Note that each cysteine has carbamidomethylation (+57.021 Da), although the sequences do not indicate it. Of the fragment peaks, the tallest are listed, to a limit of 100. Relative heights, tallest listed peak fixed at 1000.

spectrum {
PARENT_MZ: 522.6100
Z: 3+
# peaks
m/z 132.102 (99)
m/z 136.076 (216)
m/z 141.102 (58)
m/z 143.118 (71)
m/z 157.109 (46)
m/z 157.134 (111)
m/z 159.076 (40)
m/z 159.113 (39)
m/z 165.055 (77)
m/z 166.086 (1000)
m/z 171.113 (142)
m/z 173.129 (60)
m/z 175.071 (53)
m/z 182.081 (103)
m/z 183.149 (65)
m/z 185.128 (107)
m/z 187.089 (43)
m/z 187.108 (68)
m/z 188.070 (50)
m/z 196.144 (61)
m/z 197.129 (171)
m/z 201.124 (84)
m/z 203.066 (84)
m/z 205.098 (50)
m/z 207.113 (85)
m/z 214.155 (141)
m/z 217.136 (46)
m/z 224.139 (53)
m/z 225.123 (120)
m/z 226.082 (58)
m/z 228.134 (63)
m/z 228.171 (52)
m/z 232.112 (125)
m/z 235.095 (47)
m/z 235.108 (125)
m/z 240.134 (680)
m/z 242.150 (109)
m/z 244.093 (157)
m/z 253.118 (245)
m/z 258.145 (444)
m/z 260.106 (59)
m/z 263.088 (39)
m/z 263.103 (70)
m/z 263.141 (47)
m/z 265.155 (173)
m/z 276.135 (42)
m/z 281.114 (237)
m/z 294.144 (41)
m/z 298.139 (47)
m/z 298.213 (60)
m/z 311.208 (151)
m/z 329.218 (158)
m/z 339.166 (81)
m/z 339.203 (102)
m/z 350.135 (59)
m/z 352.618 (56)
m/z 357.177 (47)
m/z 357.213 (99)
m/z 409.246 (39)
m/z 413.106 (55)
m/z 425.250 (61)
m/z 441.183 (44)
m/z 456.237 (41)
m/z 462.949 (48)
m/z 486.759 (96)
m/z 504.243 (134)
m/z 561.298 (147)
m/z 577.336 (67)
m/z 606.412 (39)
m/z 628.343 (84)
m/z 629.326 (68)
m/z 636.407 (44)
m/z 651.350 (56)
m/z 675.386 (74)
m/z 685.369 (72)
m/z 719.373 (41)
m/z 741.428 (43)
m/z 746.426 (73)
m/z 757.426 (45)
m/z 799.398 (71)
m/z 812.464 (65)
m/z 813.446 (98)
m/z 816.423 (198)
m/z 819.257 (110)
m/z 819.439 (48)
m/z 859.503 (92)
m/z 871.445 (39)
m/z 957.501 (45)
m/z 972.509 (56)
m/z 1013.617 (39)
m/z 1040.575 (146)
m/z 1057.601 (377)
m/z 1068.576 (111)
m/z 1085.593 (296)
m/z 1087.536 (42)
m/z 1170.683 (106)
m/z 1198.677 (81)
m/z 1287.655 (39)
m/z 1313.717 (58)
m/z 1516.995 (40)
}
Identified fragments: y1 (166.086) | y2 (253.118) | y14^2 (719.373) | b6 (629.326) | b7 (757.426) | b10 (972.509) | b10^2 (486.759) | b11 (1085.593) | b12 (1198.677) | b13 (1313.717) | y2-18 (235.108) | y3-18 (350.135) | b4-18 (425.250) | b11-17 (1068.576) | a11 (1057.601) | a12 (1170.683) | SGI-18 internal (240.134) | SGI internal (258.145)
Best candidate: KDKAGEKASGILDSF [99%]
Molecular formula: C68H112N18O24 | Mass error: -1.0 ppm | Backbone bonds with an ion: 8 of 14 | Source protein: Plant Late Embryo Abundant (LEA) related (lea-1, H2FLL1) | Protein positions: 282-296 | Organism: Caenorhabditis elegans

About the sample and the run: Organism: Caenorhabditis elegans. Sample conditions: strain: syp-4::ha(ie29); gfp::cosa-1(meIs8); genotype: HA-tagged SYP-4, GFP-tagged COSA-1; material: meiotic nuclei from germline; time: young adult (48 hours after L1); medium: peptone-enriched nematode growth medium with E. coli OP50; treatment: bait: anti-HA antibody (SYP-4::HA); extract: anti-HA immunoprecipitation, in-gel digestion. Peptides were produced with chymotrypsin as the protease.